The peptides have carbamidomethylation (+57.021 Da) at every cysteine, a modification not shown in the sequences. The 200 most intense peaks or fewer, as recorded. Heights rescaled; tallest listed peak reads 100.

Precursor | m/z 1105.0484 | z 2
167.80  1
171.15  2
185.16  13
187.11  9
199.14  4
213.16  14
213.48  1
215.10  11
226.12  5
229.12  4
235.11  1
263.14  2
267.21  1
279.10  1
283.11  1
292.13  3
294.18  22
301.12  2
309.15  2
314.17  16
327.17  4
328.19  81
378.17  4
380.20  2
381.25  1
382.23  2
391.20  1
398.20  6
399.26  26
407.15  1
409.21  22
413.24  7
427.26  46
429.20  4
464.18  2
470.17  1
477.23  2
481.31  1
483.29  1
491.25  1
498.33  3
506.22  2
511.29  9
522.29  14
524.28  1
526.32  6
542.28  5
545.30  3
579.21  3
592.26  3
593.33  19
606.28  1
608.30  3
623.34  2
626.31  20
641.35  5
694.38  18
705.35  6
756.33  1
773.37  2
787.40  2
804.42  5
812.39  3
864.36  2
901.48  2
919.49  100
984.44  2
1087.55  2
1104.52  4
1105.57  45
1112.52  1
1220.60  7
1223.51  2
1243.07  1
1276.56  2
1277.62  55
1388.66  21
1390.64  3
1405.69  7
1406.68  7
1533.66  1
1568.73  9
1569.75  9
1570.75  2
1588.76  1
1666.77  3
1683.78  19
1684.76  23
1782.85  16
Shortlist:
* VLDVVN(+0.98)YQGDWPQTAIDFK (99%)
Calculated mass: 2208.0739 Da; Precursor mass error: +3.8 ppm; Bond coverage: 14 of 18; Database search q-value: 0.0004; Order taken from the database: V1-L2, D10-W11, P12-Q13, F18-K19
Marked peaks: y2 = 294.18; y3 = 409.21; y4 = 522.29; y5 = 593.33; y6 = 694.38; y8 = 919.49; y10 = 1220.60; y11 = 1277.62; y12 = 1405.69; y13 = 1568.73; y14 = 1683.78; b2 = 213.16; b3 = 328.19; b4 = 427.26; b5 = 526.32; b6 = 641.35; b7 = 804.42; y3-H2O = 391.20; y8-H2O = 901.48; y9-H2O = 1087.55; y12-NH3 = 1388.66; b6-H2O = 623.34; a2 = 185.16; a4 = 399.26; a5 = 498.33; int(VV-CO) = 171.15; int(DV-CO) = 187.11; int(VV) = 199.14; int(DV) = 215.10; int(PQ) = 226.12; int(LD) = 229.12; int(N(+0.98)Y) = 279.10; int(YQ) = 292.13; int(QGD) = 301.12; int(PQT-H2O) = 309.15; int(DVV) = 314.17; int(PQT) = 327.17; int(VN(+0.98)Y) = 378.17; int(PQTA) = 398.20; int(N(+0.98)YQ) = 407.15; int(DVVN(+0.98)) = 429.20; int(N(+0.98)YQG) = 464.18; int(VVN(+0.98)Y) = 477.23; int(VN(+0.98)YQ) = 506.22; int(PQTAI) = 511.29; int(PQTAID) = 626.31; y14 isotope = 1684.76

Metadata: The sample material stems from Flavobacterium johnsoniae. Experimental condition: strain: CJ1827 (streptomycin-resistant derivative of ATCC 17061); material: cell lysate; medium: Casitone Yeast Extract (CYE); extract: anti-GFP co-immunoprecipitation after DSSO cross-linking. Digestion of the proteins employed trypsin. Source instrument: Q Exactive Plus. Fragment peaks have been charge-reduced to 1+ wherever their charge could be determined.